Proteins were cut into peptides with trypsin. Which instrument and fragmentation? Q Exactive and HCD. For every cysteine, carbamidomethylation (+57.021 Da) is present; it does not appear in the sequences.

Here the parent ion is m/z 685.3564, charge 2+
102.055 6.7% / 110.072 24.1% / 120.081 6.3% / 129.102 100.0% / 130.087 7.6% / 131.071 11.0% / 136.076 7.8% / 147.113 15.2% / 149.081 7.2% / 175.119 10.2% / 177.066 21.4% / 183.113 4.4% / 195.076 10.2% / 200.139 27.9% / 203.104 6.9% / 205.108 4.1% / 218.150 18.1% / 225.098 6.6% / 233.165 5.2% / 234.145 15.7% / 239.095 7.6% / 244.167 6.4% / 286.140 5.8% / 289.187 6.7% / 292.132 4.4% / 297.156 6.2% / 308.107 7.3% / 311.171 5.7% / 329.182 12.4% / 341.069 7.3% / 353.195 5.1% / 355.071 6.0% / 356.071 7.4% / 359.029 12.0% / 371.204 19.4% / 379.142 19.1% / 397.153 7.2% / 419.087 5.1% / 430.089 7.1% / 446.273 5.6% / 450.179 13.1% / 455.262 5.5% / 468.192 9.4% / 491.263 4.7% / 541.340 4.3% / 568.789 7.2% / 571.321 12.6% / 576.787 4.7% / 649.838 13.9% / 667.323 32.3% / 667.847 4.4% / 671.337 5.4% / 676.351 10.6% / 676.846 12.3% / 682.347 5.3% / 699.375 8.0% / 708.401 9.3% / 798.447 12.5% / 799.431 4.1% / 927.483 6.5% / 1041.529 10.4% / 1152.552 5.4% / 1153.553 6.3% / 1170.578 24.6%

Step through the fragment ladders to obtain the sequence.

The precursor at m/z 685.3564 with charge 2+ has a neutral mass of 1368.698 Da.

Start at 19.018 (water plus a proton) and follow the y series from the C-terminus:
y1 147.113: +128.095 = K
y2 234.145: +87.032 = S
y3 371.204: +137.059 = H
y5 571.321: +200.117 = a gap that fits L/I + S, or T + V (order open)
y6 699.375: +128.054 = Q
y7 798.447: +99.072 = V
y8 927.483: +129.036 = E
y9 1041.529: +114.046 = N
y10 1170.578: +129.049 = E
From the end of the y ladder to the whole peptide (MH+): 199.13 = a gap that fits A + K (order open)

b ladder, read from the N-terminal end, beginning with a proton (1.007):
b2 200.139: +199.132 = a gap that fits A + K (order open)
b3 329.182: +129.043 = E
b 671.337: +342.155 = a gap that this step does not resolve

These singly charged ions give only part of the sequence: [gap 199.132]ENEVQ[gap 200.117]HSK.

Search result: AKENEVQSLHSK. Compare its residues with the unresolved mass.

199.132 = AK (calculated 199.132)
200.117 = SL (calculated 200.116)
Its calculated mass is 1368.700 Da, and the precursor gives 1368.698.

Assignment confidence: 99%
What each peak is:
129.10	y1-18
200.14	b2
1170.58	y10
110.07	Imm-H
371.20	y3
234.15	y2
147.11	y1
649.84	y11(2+)
571.32	y5
798.45	y7
329.18	b3
676.85	prec-17(2+)
676.35	prec-18(2+)
1041.53	y9
699.38	y6
130.09	y1-17
568.79	b10(2+)
102.06	Imm-E
225.10	int HS
927.48	y8
1153.55	y10-17
311.17	b3-18
671.34	b6
682.35	y6-17
353.20	y3-18
576.79	y10-18(2+)
183.11	b2-17